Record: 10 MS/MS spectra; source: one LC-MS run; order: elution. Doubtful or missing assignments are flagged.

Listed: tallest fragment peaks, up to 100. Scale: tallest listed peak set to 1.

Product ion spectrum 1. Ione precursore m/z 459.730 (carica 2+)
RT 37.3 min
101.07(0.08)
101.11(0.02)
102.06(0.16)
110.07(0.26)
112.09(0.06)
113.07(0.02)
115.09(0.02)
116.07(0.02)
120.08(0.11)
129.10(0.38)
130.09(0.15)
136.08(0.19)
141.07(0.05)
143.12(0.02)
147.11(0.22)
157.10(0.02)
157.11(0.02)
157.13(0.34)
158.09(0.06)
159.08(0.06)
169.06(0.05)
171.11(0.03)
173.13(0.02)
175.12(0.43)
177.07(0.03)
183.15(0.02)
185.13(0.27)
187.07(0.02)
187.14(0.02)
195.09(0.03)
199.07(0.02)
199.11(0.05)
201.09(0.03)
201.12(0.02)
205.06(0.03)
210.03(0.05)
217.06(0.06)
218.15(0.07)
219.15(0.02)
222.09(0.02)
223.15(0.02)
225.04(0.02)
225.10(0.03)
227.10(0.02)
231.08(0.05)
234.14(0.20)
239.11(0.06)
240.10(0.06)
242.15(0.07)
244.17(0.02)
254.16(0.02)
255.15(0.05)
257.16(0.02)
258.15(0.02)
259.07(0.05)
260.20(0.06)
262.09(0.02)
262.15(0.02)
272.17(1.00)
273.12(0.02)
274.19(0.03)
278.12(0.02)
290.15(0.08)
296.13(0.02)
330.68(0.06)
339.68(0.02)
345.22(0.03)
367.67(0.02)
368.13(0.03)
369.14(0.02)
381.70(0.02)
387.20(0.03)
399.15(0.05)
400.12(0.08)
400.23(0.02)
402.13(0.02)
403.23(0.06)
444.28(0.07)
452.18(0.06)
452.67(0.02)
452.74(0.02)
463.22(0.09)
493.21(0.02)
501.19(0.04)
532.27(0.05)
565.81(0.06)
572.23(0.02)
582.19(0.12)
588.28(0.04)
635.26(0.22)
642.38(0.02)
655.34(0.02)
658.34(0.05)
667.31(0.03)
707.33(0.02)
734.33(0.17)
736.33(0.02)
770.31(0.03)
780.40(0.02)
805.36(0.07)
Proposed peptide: LAVGDNN(+0.98)SK
Probability correct: 65%
Also possible: LAVGDN(+0.98)NSK 35%
The site of the modification is ambiguous.
Assigned peaks, assuming the first:
y1: 147.11
y2: 234.14
y4: 463.22
y6: 635.26
y7: 734.33
y7²⁺: 367.67
y8: 805.36
b2: 185.13
y1-H2O: 129.10
y1-NH3: 130.09
b7-H2O: 667.31
a2: 157.13
internal GDNN(+0.98): 402.13
imm. K: 101.11

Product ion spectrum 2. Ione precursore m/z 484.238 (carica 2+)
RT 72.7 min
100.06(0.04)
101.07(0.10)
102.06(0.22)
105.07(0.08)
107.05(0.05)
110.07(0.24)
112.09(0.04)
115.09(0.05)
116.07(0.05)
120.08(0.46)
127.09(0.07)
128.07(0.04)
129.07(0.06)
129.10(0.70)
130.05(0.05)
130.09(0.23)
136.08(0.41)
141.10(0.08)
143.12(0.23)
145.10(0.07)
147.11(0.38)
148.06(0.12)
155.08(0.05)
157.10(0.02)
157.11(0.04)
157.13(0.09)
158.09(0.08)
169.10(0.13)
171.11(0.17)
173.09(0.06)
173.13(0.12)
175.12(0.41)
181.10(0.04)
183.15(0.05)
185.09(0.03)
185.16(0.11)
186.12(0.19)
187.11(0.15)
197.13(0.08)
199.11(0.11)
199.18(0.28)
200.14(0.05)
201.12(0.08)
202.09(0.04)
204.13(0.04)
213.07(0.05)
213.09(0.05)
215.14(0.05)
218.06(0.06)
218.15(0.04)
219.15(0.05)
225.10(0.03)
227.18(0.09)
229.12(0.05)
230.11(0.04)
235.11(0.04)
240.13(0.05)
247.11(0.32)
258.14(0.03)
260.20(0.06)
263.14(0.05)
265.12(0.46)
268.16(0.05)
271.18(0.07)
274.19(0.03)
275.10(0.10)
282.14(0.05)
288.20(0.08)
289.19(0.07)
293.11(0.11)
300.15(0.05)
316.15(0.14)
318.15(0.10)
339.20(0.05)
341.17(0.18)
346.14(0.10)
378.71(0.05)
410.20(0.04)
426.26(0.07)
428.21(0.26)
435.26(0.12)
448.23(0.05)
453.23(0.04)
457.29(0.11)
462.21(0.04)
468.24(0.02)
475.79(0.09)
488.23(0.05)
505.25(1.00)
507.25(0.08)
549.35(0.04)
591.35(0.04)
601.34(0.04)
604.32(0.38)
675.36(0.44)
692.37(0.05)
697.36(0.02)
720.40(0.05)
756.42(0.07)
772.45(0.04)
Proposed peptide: EYAVGC(+57.02)LR
Probability correct: 99%
Elemental formula: C41H66N12O13S
Bond coverage: 6 of 7
Assigned peaks:
y1: 175.12
y2: 288.20
y3: 448.23
y4: 505.25
y5: 604.32
y6: 675.36
b2: 293.11
y1-H2O: 157.11
y1-NH3: 158.09
y2-NH3: 271.18
y4-NH3: 488.23
b2-H2O: 275.10
b3-H2O: 346.14
a1: 102.06
a2: 265.12
imm. R-NH3: 112.09
imm. Y: 136.08

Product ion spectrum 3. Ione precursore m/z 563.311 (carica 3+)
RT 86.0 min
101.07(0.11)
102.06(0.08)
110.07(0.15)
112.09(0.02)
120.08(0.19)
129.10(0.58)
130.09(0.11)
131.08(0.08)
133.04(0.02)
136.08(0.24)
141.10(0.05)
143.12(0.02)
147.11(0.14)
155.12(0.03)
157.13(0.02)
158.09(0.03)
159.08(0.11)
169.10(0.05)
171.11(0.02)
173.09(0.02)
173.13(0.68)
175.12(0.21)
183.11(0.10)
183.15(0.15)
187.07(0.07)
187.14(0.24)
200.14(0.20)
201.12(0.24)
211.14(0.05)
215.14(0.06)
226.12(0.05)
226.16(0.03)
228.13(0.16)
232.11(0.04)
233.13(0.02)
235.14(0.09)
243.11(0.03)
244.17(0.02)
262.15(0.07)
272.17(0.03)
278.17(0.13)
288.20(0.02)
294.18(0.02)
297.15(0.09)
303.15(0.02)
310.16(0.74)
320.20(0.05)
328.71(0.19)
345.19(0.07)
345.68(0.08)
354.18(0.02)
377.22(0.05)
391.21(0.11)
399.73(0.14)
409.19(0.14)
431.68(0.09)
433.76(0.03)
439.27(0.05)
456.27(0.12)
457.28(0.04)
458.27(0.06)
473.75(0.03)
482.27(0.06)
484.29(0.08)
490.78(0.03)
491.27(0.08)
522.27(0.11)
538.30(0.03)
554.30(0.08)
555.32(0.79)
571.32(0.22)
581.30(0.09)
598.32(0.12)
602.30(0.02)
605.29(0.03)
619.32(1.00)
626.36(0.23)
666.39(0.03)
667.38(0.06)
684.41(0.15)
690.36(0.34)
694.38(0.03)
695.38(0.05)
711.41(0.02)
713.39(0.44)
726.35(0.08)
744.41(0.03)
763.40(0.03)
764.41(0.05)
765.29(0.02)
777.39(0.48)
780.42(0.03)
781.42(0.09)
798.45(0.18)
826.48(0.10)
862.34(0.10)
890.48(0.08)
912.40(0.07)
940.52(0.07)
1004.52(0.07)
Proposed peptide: SLKQNINLSAPIM(+15.99)SR
Probability correct: 99%
Elemental formula: C71H126N22O23S
Bond coverage: 12 of 14
Assigned peaks:
y1: 175.12
y2: 262.15
y3: 409.19
y4: 522.27
y5: 619.32
y5²⁺: 310.16
y6: 690.36
y6²⁺: 345.68
y7: 777.39
y8: 890.48
y9: 1004.52
y13²⁺: 744.41
b2: 201.12
b4: 457.28
b5: 571.32
b6: 684.41
b7: 798.45
b7²⁺: 399.73
b8²⁺: 456.27
y1-NH3: 158.09
y4-CH4SO: 458.27
y5-CH4SO: 555.32
y5-NH3: 602.30
y5-CH4SO²⁺: 278.17
y6-CH4SO: 626.36
y7-CH4SO: 713.39
y8-CH4SO: 826.48
y9-CH4SO: 940.52
b2-H2O: 183.11
b4-H2O: 439.27
b5-NH3: 554.30
b6-H2O: 666.39
b6-NH3: 667.38
b7-NH3: 781.42
b7-NH3²⁺: 391.21
b9-H2O²⁺: 490.78
b9-NH3²⁺: 491.27
a2: 173.13
internal SA-CO: 131.08
internal AP-CO: 141.10
internal SA: 159.08
internal AP: 169.10
internal PI-CO: 183.15
internal NI-CO: 200.14
internal PI: 211.14
internal NI: 228.13
internal QN: 243.11
internal LKQN: 484.29
imm. Q: 101.07
imm. R-NH3: 112.09

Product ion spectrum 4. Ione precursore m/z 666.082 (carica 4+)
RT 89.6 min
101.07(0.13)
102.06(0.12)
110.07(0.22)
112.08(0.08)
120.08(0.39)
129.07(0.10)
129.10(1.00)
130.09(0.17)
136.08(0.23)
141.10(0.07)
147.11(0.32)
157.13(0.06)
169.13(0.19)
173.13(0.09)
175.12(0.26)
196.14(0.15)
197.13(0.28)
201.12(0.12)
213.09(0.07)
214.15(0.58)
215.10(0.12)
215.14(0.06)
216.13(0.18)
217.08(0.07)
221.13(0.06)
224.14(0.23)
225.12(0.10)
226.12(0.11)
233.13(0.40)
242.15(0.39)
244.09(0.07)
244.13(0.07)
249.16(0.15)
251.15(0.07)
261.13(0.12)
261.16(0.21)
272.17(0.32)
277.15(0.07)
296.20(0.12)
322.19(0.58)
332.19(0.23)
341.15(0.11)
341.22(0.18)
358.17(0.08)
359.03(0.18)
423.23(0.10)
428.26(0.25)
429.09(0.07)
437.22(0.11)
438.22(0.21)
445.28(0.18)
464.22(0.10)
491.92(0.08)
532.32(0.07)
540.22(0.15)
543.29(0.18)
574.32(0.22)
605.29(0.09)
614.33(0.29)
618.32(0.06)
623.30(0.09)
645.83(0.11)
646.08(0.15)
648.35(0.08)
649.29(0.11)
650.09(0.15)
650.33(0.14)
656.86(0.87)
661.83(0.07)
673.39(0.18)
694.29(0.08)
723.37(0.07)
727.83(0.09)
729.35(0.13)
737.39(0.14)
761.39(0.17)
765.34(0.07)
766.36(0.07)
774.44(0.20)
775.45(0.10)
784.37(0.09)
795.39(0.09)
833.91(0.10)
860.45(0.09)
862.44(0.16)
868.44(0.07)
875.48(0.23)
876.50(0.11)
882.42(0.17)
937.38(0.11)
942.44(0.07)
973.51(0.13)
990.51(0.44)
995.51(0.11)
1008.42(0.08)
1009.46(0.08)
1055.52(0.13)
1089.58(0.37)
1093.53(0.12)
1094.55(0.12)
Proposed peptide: M(+15.99)ISKPADSQDVHELVLSKEDFEK
Probability correct: 90%
Elemental formula: C115H185N29O41S
Bond coverage: 10 of 22
Assigned peaks:
y1: 147.11
y3: 423.23
y6: 795.39
y7: 882.42
y8: 995.51
y12²⁺: 737.39
y12³⁺: 491.92
y19²⁺: 1093.53
y19³⁺: 729.35
b2: 261.13
b13²⁺: 727.83
b14²⁺: 784.37
b15²⁺: 833.91
y1-H2O: 129.10
y1-NH3: 130.09
y5-H2O: 649.29
b2-CH4SO: 197.13
a2: 233.13
p-CH4SO⁴⁺: 650.09
p-NH3⁴⁺: 661.83
imm. Q: 101.07
imm. E: 102.06
imm. H: 110.07
imm. F: 120.08
p-CH4SO⁴⁺ iso1: 650.33

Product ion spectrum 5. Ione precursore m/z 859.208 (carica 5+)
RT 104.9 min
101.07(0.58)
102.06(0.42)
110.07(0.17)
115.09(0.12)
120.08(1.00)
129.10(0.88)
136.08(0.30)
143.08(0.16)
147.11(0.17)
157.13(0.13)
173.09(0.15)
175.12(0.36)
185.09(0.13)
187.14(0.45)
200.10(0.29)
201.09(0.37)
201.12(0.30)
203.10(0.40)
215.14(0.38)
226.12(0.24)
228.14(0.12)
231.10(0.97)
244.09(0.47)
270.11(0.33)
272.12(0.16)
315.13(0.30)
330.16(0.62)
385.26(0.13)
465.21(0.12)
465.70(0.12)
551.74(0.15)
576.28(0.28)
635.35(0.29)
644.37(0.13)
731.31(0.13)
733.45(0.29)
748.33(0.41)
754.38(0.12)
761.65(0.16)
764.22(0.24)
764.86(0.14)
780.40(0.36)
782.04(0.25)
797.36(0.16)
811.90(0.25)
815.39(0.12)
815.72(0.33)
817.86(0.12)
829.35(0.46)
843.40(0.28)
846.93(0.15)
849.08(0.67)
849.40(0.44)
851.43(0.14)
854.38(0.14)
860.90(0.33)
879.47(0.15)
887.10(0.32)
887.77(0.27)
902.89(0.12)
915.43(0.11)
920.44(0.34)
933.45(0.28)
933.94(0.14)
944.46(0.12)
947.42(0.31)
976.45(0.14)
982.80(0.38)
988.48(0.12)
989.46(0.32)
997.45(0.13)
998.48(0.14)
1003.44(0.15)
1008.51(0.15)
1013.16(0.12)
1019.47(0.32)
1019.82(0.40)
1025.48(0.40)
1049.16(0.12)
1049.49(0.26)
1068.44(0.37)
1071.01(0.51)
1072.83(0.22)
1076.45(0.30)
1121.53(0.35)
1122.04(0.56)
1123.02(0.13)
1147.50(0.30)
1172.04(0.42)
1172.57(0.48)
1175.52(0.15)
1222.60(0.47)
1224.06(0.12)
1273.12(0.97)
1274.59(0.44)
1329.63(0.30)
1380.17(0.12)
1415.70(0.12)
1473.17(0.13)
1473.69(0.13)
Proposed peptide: GNKEFGDQAEAAQDATLTTTTFQNEDEKNKEVYMTPLR selected as M+1
Probability correct: 90%
Elemental formula: C182H284N50O68S
Bond coverage: 21 of 37
Assigned peaks:
y1: 175.12
y3: 385.26
y6: 780.40
y7: 879.47
y8: 1008.51
y12²⁺: 754.38
y13²⁺: 811.90
y15²⁺: 933.45
y17²⁺: 1071.01
y18²⁺: 1121.53
y19²⁺: 1172.04
y20²⁺: 1222.60
y20³⁺: 815.39
y21²⁺: 1273.12
y21³⁺: 849.08
y22²⁺: 1329.63
y23²⁺: 1380.17
y23³⁺: 920.44
y24²⁺: 1415.70
b5: 576.28
b7: 748.33
b9: 947.42
b10: 1076.45
b11: 1147.50
b14²⁺: 731.31
b20²⁺: 1025.48
y16-H2O²⁺: 988.48
b9-H2O²⁺: 465.21
b9-NH3²⁺: 465.70
b18-H2O²⁺: 915.43
internal AEA: 272.12
internal DQA: 315.13
imm. Q: 101.07
imm. E: 102.06
imm. F: 120.08
imm. Y: 136.08
y20³⁺ iso1: 815.72

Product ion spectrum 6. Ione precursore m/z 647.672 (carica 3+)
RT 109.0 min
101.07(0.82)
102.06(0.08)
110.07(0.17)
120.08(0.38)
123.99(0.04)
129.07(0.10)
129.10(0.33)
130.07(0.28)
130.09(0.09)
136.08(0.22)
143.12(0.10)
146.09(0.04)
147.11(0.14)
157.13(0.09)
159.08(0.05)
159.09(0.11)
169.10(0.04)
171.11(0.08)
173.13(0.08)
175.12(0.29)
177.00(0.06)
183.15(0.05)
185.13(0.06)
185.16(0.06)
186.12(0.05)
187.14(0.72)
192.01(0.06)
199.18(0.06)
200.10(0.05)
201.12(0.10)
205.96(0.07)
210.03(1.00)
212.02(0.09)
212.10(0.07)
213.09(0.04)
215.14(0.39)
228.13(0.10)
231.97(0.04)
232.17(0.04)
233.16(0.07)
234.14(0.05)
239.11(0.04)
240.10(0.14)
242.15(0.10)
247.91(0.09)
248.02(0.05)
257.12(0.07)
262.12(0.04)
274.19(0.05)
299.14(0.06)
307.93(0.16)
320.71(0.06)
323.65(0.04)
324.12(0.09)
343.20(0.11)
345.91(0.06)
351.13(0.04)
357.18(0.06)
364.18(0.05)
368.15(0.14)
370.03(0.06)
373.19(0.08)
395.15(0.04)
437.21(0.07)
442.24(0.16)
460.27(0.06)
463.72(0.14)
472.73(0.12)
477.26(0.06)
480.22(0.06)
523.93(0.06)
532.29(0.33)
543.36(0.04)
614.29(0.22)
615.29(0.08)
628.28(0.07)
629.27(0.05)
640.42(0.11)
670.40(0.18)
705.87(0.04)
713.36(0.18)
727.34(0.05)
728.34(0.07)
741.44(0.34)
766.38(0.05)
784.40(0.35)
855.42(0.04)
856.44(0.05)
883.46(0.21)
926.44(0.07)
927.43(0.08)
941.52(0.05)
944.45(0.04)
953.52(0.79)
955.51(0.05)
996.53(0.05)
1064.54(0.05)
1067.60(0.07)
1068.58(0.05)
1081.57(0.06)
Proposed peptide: QQQFNVQALVAVGDHASK selected as M+1
Probability correct: 90%
Elemental formula: C84H134N26O27
Bond coverage: 10 of 17
Assigned peaks:
y1: 147.11
y2: 234.14
y4: 442.24
y6: 614.29
y7: 713.36
y7²⁺: 357.18
y8: 784.40
y9: 883.46
y10: 996.53
y11: 1067.60
b2: 257.12
b8: 944.45
y1-H2O: 129.10
y1-NH3: 130.09
y6-NH3²⁺: 299.14
y8-H2O: 766.38
b2-H2O: 239.11
b2-NH3: 240.10
b3-NH3: 368.15
b5-H2O: 628.28
b5-NH3: 629.27
b6-H2O: 727.34
b6-NH3: 728.34
b7-H2O: 855.42
b8-H2O: 926.44
b8-NH3: 927.43
a1: 101.07
internal AVG: 228.13
imm. H: 110.07
imm. F: 120.08

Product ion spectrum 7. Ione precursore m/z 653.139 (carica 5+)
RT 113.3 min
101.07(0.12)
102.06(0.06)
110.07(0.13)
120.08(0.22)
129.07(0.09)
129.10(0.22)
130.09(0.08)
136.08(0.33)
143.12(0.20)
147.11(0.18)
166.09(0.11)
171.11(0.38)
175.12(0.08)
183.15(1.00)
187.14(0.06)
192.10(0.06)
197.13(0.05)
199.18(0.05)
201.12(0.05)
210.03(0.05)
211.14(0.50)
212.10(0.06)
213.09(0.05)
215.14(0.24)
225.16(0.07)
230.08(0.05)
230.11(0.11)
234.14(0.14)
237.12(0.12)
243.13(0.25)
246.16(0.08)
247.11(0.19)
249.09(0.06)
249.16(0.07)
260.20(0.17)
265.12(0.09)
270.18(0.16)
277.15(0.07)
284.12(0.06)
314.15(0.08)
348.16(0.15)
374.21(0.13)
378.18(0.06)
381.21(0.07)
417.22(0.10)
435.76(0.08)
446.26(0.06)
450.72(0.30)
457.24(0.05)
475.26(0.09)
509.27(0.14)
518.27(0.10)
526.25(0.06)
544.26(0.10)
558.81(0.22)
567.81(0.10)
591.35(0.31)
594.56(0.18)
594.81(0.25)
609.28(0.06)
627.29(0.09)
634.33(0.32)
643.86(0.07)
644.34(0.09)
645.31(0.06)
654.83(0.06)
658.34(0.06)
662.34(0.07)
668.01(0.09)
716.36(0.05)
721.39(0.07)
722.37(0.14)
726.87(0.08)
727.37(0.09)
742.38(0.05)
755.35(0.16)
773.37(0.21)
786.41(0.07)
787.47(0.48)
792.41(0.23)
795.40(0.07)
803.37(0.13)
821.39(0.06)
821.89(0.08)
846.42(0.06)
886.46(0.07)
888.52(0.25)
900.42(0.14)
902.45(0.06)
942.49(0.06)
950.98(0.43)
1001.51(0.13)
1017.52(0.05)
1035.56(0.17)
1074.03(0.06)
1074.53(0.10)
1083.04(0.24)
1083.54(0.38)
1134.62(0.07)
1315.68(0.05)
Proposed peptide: LEATETQLPIYTPLTHHGELTGHFQGEIK selected as M+1
Probability correct: 90%
Elemental formula: C147H226N38O46
Bond coverage: 16 of 28
Assigned peaks:
y1: 147.11
y2: 260.20
y4: 446.26
y6: 721.39
y12²⁺: 658.34
y13²⁺: 726.87
y14²⁺: 795.40
y16²⁺: 902.45
y17²⁺: 950.98
y17³⁺: 634.33
y18²⁺: 1001.51
y18³⁺: 668.01
y19²⁺: 1083.04
y19³⁺: 722.37
y21³⁺: 792.41
b2: 243.13
b5: 544.26
b6: 645.31
b7: 773.37
y1-H2O: 129.10
y1-NH3: 130.09
y19-H2O²⁺: 1074.03
y19-NH3²⁺: 1074.53
b5-H2O: 526.25
b6-H2O: 627.29
b7-H2O: 755.35
a2: 215.14
internal PIY: 374.21
internal PIYT: 475.26
imm. Q: 101.07
imm. E: 102.06
imm. H: 110.07
imm. F: 120.08
imm. Y: 136.08
y13²⁺ iso1: 727.37
y19²⁺ iso1: 1083.54

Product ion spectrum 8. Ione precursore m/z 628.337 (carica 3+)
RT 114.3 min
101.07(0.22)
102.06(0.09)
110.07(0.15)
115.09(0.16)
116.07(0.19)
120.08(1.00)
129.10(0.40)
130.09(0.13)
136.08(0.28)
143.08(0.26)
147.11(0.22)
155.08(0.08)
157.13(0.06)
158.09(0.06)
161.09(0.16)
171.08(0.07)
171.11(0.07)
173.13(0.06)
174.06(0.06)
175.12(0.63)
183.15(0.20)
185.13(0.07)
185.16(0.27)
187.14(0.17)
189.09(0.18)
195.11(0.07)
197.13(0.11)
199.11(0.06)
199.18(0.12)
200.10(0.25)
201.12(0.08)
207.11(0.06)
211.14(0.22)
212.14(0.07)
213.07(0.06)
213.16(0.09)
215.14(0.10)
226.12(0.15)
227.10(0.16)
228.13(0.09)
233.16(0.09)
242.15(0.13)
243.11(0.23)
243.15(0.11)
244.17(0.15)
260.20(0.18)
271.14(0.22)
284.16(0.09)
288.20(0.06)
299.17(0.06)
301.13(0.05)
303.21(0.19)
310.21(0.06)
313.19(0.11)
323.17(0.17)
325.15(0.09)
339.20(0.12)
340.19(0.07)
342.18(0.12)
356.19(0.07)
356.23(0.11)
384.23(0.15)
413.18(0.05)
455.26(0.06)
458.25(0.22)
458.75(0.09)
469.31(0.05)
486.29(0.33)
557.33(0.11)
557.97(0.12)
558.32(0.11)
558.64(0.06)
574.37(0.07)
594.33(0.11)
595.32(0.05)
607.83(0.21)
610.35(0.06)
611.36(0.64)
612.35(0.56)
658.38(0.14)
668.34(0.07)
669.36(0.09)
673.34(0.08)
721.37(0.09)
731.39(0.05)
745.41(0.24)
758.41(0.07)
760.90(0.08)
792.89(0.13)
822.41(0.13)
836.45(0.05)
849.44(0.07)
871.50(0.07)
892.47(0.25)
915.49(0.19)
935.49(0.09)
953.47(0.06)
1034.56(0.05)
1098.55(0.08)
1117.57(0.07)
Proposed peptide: AAGALLN(+0.98)GPPQFSTAPEIK
Probability correct: 99%
Elemental formula: C85H135N21O27
Bond coverage: 12 of 18
Assigned peaks:
y1: 147.11
y2: 260.20
y4: 486.29
y5: 557.33
y6: 658.38
y7: 745.41
y8: 892.47
y11²⁺: 607.83
b2: 143.08
b3: 200.10
b4: 271.14
b5: 384.23
b8: 669.36
y1-H2O: 129.10
y1-NH3: 130.09
b7-NH3: 595.32
a2: 115.09
a4: 243.15
a5: 356.23
internal GAL: 242.15
internal AGAL: 313.19
internal PPQ: 323.17
imm. Q: 101.07
imm. E: 102.06
imm. F: 120.08

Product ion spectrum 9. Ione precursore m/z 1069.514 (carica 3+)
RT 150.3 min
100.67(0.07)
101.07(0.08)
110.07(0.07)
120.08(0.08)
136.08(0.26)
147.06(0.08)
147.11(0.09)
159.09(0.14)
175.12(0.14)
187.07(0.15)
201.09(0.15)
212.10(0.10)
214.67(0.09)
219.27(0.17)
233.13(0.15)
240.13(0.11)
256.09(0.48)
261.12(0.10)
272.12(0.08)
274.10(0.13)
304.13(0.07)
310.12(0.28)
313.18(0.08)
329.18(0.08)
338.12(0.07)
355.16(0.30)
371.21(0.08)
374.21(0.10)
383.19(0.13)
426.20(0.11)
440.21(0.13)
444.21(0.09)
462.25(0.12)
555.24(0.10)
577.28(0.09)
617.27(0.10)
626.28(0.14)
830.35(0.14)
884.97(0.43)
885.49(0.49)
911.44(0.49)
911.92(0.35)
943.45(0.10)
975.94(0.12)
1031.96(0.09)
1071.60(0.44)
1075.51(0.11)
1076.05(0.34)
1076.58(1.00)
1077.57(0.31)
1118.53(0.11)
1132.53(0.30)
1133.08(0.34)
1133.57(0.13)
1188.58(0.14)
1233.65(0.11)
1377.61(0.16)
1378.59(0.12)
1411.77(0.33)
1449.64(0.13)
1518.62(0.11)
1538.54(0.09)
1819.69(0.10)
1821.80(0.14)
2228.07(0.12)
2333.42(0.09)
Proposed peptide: DASVAEAWLIAQEPYLASGDFGHTVDSVEK selected as M+1
Probability correct: 85%
Also possible: another sequence or form 15%
Elemental formula: C143H213N35O49
Bond coverage: 13 of 29
Assigned peaks:
y1: 147.11
y4: 462.25
y5: 577.28
y10: 1118.53
y13: 1377.61
y17²⁺: 911.44
y18²⁺: 975.94
y20²⁺: 1075.51
y22²⁺: 1188.58
b2: 187.07
b3: 274.10
b5: 444.21
b9: 943.45
b3-H2O: 256.09
b4-H2O: 355.16
b5-H2O: 426.20
b6-H2O: 555.24
b7-H2O: 626.28
internal AEA: 272.12
internal ASVA: 329.18
internal AWL: 371.21
internal PYL: 374.21
imm. Q: 101.07
imm. H: 110.07
imm. F: 120.08
imm. Y: 136.08
imm. W: 159.09

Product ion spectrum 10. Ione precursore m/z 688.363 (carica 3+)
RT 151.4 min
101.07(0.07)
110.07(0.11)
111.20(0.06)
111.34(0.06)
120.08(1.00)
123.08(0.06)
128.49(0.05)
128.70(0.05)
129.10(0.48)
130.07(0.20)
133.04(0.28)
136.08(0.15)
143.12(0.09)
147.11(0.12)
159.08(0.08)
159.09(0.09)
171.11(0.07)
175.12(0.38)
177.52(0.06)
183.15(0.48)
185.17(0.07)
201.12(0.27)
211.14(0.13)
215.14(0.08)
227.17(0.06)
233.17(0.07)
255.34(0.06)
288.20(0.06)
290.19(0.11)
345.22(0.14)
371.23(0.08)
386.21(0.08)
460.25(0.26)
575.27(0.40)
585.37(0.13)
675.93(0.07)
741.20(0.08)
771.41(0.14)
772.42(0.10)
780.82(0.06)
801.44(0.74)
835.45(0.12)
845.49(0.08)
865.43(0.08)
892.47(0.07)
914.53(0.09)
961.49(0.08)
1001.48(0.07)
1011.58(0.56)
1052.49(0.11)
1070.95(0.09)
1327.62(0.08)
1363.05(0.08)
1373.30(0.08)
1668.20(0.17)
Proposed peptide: KLM(+15.99)WLFGC(+57.02)PLLLDDVAR
Probability correct: 99%
Elemental formula: C95H151N23O24S2
Bond coverage: 9 of 16
Assigned peaks:
y1: 175.12
y3: 345.22
y4: 460.25
y5: 575.27
y7: 801.44
y8: 914.53
y9: 1011.58
b6: 835.45
b7: 892.47
b8: 1052.49
internal VA-CO: 143.12
internal VA: 171.11
internal PL-CO: 183.15
internal PL: 211.14
internal LL: 227.17
imm. F: 120.08
imm. C(cam): 133.04
imm. W: 159.09

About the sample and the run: Sample origin: Homo sapiens. Experimental condition: strain: primary erythroid progenitor (CFU-E) cells; material: whole cell lysate; clinical group: healthy donor; treatment: unstimulated, growth factor deprived; method: label-free LC-MS/MS, Q Exactive. Enzyme: trypsin. Fragmentation was carried out by HCD.